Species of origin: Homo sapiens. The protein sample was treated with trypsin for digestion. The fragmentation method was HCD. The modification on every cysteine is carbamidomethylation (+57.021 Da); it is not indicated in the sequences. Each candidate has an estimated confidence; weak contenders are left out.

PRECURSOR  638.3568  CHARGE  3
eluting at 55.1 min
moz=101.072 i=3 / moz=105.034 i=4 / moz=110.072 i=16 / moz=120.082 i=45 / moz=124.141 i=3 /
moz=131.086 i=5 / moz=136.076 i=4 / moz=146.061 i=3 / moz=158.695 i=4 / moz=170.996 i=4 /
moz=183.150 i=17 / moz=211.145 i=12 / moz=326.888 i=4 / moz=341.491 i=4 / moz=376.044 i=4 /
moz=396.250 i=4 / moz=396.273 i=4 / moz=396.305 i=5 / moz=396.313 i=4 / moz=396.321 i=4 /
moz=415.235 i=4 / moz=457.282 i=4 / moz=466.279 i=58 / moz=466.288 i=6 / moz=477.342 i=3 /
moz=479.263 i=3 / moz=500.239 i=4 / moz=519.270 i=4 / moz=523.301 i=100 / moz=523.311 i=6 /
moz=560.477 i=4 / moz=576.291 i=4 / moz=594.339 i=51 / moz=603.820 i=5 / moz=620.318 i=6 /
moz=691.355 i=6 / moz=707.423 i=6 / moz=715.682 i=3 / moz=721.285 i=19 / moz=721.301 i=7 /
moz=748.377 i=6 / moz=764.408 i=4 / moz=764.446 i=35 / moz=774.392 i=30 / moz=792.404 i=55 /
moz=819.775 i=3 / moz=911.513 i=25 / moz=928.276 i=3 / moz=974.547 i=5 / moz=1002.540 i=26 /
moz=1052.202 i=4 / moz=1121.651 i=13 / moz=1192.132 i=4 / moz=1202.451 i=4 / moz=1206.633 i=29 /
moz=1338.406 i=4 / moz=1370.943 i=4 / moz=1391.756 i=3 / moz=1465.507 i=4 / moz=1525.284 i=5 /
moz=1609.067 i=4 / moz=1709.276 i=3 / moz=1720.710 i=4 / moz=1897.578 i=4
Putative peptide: RQAYTATPLFGLAGPPPR (confidence 99%)
Modifications: none | Monoisotopic mass: 1912.0319 Da | Mass error: +8.7 ppm | Explained intensity: 74% | Bonds covered: 10 of 17 | From protein: AT-rich interactive domain-containing protein 3C (ARID3C, A6NKF2) | Residues: 226-243 | Protein's organism: Homo sapiens | Order not fixed by the main ion series: R1-Y4, P8-L9, P15-R18
Labelled peaks: {"523.30": "y5", "466.28": "y4", "792.40": "b7", "594.34": "y6", "120.08": "imm. F", "764.45": "y8", "774.39": "b7-H2O", "1206.63": "b11", "1002.54": "b9", "911.51": "y9", "183.15": "internal PL-CO", "1121.65": "y11", "211.15": "internal PL", "620.32": "b5", "691.36": "b6", "707.42": "y7", "603.82": "b11++", "974.55": "a9", "415.24": "internal PLFG", "136.08": "imm. Y", "764.41": "b15-NH3++", "519.27": "b4", "101.07": "imm. Q"}